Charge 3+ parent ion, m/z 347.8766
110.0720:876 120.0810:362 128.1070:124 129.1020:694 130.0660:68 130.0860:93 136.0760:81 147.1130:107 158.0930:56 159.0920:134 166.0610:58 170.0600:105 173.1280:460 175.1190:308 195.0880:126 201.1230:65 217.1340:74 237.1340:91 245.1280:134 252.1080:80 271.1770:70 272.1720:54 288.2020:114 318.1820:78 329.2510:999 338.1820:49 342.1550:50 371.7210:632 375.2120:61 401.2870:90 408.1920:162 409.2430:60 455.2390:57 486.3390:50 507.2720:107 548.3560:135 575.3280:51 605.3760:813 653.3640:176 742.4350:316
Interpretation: VTVHGFLLR, probability 0.99
Molecular formula: C49H80N14O11
Monoisotopic mass: 1040.6131 Da
Precursor mass error: -4.9 ppm
Matched intensity: 58%
Backbone bonds with an ion: 7 of 8
From protein: Aspartyl-tRNA synthetase (NCU02585, Q7SHN3)
Species: Neurospora crassa
Order not shown by the fragments: V1-T2
Fragment ions: 175.1190 y1 | 288.2020 y2 | 401.2870 y3 | 548.3560 y4 | 605.3760 y5 | 742.4350 y6 | 371.7210 y6 2+ | 201.1230 b2 | 158.0930 y1-NH3 | 271.1770 y2-NH3 | 173.1280 a2 | 195.0880 internal-HG | 237.1340 internal-VH | 318.1820 internal-GFL | 338.1820 internal-TVH | 342.1550 internal-HGF | 455.2390 internal-HGFL | 110.0720 Imm-H | 120.0810 Imm-F

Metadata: This sample is of Neurospora crassa origin. Conditions of this sample: strain: FGSC 2489; genotype: wild type; medium: Vogel's salts, pre-grown on 2% sucrose; treatment: glucomannodextrins; dose: 2 mM; time: 2 minute. Digested with trypsin. Instrument for these spectra: Q Exactive.